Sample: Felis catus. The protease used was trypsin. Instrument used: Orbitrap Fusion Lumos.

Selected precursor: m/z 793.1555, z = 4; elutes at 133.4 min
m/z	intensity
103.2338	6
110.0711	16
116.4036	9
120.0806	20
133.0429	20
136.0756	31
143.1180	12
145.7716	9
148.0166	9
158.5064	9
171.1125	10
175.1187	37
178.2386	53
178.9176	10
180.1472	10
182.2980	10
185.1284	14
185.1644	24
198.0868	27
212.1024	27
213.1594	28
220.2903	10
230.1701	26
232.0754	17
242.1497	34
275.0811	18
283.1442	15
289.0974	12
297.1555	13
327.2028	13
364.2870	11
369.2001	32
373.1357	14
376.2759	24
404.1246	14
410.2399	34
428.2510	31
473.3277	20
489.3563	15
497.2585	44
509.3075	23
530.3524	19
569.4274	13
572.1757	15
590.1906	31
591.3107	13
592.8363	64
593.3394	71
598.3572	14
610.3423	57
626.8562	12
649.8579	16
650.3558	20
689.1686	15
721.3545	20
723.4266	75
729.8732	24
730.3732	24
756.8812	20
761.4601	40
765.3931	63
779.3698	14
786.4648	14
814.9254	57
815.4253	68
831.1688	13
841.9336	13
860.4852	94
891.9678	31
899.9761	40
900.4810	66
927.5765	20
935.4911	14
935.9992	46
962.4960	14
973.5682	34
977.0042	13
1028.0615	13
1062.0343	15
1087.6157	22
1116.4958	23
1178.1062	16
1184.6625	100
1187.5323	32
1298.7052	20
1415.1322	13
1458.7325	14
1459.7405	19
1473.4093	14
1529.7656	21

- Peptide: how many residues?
  The peptide is 30 residues long.

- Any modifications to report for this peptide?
  Yes. What should be reported: carbamidomethylation on C8 and carbamidomethylation on C19.

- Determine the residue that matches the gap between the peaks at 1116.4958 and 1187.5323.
  The residue mass of alanine (A) is 71.0371, which matches the gap of 71.0365.

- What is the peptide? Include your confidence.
  LVNTVAGC(cam)ADDALAGLVAC(cam)NPNLHLLQGHR (very strong)

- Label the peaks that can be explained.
  110.0711  imm H
133.0429  imm C(cam)
143.1180  VA-CO internal
171.1125  VA internal
175.1187  y1
185.1284  AL internal
185.1644  a2
212.1024  NP internal
213.1594  b2
232.0754  C(cam)A internal
242.1497  LQ internal
275.0811  C(cam)N internal
289.0974  AGC(cam) internal
327.2028  b3
369.2001  y3
373.1357  ADDA internal
404.1246  GC(cam)AD internal
410.2399  b4-H2O
428.2510  b4
497.2585  y4
509.3075  b5-H2O
592.8363  y10++
593.3394  y10++ M+1
598.3572  b6
610.3423  y5
649.8579  y11++
650.3558  y11++ M+1
721.3545  y12-NH3++
723.4266  y6
729.8732  y12++
730.3732  y12++ M+1
756.8812  y13-NH3++
765.3931  y13++
814.9254  y14++
815.4253  y14++ M+1
860.4852  y7
899.9761  y16++
900.4810  y16++ M+1
935.4911  y17++
973.5682  y8
1087.6157  y9
1116.4958  b11
1178.1062  y22++
1184.6625  y10
1187.5323  b12
1298.7052  y11
1458.7325  y12
1459.7405  y12 M+1
1529.7656  y13

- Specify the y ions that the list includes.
  y1, y3, y4, y5, y6, y7, y8, y9, y10, y11, y12, y13, y14, y16, y17 and y22.

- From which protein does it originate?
  Triokinase/FMN cyclase (TKFC, A0ABI8AB51), residues 6 to 35.

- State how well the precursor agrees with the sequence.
  The error is +0.3 ppm relative to the theoretical m/z of 793.1553.

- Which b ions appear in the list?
  b2, b3, b4, b6, b11 and b12.